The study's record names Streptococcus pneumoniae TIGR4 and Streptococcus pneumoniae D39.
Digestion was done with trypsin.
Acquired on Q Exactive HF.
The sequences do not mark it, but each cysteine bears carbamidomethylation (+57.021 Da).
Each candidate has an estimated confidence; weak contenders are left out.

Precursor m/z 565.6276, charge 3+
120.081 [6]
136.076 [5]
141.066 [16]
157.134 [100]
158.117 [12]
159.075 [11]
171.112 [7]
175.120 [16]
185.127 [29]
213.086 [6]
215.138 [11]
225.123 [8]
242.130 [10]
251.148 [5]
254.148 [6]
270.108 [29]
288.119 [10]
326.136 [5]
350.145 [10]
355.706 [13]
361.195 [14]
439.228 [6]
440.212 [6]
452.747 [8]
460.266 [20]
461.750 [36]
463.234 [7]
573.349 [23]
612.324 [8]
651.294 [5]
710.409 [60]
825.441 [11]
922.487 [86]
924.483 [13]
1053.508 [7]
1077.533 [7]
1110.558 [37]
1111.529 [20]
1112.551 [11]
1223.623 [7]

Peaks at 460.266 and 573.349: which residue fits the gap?
A gap of 113.083 fits leucine or isoleucine (L/I), residue mass 113.084.

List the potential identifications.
{"ALGTELGMPDHIVWR": "99%"}

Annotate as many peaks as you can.
ion	m/z
a2	157.134
y7	922.487
y5	710.409
y9	1110.558
y7(2+)	461.750
b2	185.127
GTE-H2O internal	270.108
y4	573.349
y3	460.266
GT-H2O internal	141.066
y1	175.120
y2	361.195
y5(2+)	355.706
GT internal	159.075
y6	825.441
GTE internal	288.119
PDH internal	350.145
y7-H2O(2+)	452.747
y10(2+)	612.324
LG internal	171.112
y10	1223.623
PD internal	213.086
HI internal	251.148

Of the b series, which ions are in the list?
b2.

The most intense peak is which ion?
What appears at m/z 157.134 is a2, namely the first 2 residues (AL), charge 1+, minus CO.